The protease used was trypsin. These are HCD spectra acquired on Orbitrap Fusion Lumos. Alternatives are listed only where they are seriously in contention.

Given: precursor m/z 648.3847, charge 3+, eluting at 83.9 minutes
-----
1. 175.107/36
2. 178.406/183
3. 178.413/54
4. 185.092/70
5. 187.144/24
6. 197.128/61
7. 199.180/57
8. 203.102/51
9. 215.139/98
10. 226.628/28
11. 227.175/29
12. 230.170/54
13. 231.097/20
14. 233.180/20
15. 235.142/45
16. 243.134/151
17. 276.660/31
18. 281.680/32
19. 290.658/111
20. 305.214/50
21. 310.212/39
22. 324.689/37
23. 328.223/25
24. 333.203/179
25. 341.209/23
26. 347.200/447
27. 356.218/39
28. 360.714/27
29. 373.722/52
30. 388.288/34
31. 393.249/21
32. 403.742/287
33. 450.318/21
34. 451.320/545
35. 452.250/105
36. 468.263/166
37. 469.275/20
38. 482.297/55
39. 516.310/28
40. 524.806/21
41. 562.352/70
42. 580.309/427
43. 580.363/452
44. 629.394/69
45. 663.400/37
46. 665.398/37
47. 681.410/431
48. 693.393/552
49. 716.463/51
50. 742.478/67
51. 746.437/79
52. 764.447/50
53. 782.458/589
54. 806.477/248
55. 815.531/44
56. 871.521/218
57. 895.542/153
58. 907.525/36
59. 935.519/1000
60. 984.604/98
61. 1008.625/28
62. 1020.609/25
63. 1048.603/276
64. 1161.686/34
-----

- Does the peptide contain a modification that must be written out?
  The answer is yes: a TMTpro tag on the N-terminus, oxidation on M1 and a TMTpro tag on K11.

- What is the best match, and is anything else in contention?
  (+304.21)-M(+15.99)QLLEIITTEK(+304.21) [0.99]

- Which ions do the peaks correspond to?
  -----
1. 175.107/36 int(TT-CO)
2. 178.406/183 ?
3. 178.413/54 ?
4. 185.092/70 int(TT-H2O)
5. 187.144/24 int(IT-CO)
6. 197.128/61 int(IT-H2O)
7. 199.180/57 int(LL-CO)
8. 203.102/51 int(TT)
9. 215.139/98 int(IT)
10. 226.628/28 ?
11. 227.175/29 int(LL)
12. 230.170/54 ?
13. 231.097/20 int(TE)
14. 233.180/20 ?
15. 235.142/45 ?
16. 243.134/151 int(LE)
17. 276.660/31 ?
18. 281.680/32 y2-H2O^2
19. 290.658/111 ?
20. 305.214/50 cleaved tag
21. 310.212/39 int(IIT-H2O)
22. 324.689/37 ?
23. 328.223/25 int(IIT)
24. 333.203/179 ?
25. 341.209/23 y3^2
26. 347.200/447 ?
27. 356.218/39 int(LLE)
28. 360.714/27 ?
29. 373.722/52 ?
30. 388.288/34 ?
31. 393.249/21 ?
32. 403.742/287 ?
33. 450.318/21 ?
34. 451.320/545 y1
35. 452.250/105 b1
36. 468.263/166 ?
37. 469.275/20 ?
38. 482.297/55 ?
39. 516.310/28 b2-CH4SO
40. 524.806/21 ?
41. 562.352/70 y2-H2O
42. 580.309/427 b2
43. 580.363/452 y2
44. 629.394/69 b3-CH4SO
45. 663.400/37 y3-H2O
46. 665.398/37 a3
47. 681.410/431 y3
48. 693.393/552 b3
49. 716.463/51 ?
50. 742.478/67 b4-CH4SO
51. 746.437/79 ?
52. 764.447/50 y4-H2O
53. 782.458/589 y4
54. 806.477/248 b4
55. 815.531/44 ?
56. 871.521/218 b5-CH4SO
57. 895.542/153 y5
58. 907.525/36 a5
59. 935.519/1000 b5
60. 984.604/98 b6-CH4SO
61. 1008.625/28 y6
62. 1020.609/25 a6
63. 1048.603/276 b6
64. 1161.686/34 b7
-----

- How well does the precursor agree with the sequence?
  The error is +0.9 ppm, given a calculated m/z of 648.3841.

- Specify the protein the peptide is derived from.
  Trifunctional enzyme subunit alpha, mitochondrial (HADHA, P40939), residues 506 to 516.

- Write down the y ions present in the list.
  y1, y2, y3, y4, y5 and y6.

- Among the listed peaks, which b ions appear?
  b1, b2, b3, b4, b5, b6 and b7.